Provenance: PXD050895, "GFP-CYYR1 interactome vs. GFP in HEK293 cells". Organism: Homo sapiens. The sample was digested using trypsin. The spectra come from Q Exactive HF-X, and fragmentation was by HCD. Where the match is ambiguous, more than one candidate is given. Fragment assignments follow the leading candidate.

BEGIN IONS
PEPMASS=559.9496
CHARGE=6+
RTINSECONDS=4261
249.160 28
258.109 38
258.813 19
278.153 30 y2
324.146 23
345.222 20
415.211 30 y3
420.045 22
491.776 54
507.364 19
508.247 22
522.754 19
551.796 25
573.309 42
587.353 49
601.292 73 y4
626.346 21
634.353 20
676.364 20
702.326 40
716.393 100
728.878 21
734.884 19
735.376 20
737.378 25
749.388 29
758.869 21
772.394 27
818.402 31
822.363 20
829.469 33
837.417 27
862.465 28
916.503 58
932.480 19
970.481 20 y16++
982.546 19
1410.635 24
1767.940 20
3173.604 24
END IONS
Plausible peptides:
1. MSAEDIEKVNKGIGIENIHYLNDGLWHMK [weak]